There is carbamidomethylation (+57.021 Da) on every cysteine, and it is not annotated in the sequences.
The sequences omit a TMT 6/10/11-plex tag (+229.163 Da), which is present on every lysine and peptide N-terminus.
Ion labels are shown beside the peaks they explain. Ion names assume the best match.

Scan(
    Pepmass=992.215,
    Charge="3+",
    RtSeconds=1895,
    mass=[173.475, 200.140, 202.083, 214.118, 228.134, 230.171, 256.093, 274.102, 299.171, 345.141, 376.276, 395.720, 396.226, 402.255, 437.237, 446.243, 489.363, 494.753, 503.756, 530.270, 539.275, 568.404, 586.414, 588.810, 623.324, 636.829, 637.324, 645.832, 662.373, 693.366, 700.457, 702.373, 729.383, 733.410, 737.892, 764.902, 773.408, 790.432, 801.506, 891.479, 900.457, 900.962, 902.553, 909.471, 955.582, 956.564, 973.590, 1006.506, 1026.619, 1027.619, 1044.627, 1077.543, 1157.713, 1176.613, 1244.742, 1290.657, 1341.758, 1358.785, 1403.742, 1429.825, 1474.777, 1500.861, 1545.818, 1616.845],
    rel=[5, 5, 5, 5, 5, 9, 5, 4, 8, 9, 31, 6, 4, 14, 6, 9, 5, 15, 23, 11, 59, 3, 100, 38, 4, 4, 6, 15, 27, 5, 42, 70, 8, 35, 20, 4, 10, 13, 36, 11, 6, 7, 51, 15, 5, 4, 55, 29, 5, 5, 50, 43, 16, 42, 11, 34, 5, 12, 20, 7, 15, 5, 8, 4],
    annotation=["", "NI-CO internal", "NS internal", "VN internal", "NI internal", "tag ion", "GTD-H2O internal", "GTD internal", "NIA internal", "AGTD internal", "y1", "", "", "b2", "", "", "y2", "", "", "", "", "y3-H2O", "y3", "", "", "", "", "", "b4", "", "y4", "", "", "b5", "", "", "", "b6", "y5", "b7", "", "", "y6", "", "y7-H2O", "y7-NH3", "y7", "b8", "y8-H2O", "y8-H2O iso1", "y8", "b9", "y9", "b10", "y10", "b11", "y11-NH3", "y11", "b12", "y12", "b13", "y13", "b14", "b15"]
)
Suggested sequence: ATPYAGTDAVNIAAANSLAATTNPLK
Conf.: firm, 99%
Alternative assignments: none close
Modified residues: only the fixed ones; Explained intensity: 69%; Backbone bonds with an ion: 23 of 25; Measured neutral mass: 2973.623 Da; Order taken from the database: A1-T2, P3-Y4

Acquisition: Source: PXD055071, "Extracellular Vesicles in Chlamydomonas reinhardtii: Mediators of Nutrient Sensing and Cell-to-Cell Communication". Sample organism: Chlamydomonas reinhardtii. The sample: material: extracellular vesicles from culture medium. The proteins had been digested by trypsin. Which instrument and fragmentation? Orbitrap Fusion and HCD.